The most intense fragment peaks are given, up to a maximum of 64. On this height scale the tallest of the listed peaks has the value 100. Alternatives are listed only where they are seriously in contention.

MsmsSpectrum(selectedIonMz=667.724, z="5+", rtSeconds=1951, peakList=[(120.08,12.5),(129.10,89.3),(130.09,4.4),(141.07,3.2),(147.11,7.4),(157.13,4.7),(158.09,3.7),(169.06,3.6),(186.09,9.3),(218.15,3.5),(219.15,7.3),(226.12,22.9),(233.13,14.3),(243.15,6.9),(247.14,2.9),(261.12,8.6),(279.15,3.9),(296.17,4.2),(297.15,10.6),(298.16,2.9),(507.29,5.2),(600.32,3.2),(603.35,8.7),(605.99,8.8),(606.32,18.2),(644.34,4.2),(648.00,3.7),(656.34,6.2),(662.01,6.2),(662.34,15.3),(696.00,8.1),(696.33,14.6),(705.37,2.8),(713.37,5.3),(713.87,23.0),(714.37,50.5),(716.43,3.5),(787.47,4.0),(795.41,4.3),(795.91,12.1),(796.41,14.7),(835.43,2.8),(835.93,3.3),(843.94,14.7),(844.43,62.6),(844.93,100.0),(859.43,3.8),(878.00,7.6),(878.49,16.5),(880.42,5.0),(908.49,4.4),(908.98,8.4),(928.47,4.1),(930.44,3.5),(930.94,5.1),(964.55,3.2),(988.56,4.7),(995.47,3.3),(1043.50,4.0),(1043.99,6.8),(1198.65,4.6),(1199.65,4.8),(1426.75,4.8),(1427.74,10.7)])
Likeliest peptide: SKFFSPDALANAPEGFECLDAKHPDWKGEK (low)
Observed mass: 3333.584 Da
Assignments:
* 120.08 = imm(F)
* 129.10 = y1-H2O
* 130.09 = y1-NH3
* 147.11 = y1
* 696.00 = y18 3+
* 696.33 = y18 3+ 13C
* 859.43 = y7
* 880.42 = b8
* 930.44 = y16 2+
* 930.94 = y16 2+ 13C
* 1043.50 = y18 2+

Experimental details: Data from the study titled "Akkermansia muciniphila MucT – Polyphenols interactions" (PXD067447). Taxonomy: Akkermansia muciniphila ATCC BAA-835. The protease used was trypsin. The measurements used Orbitrap Exploris 480 as the mass spectrometer and HCD for fragmentation.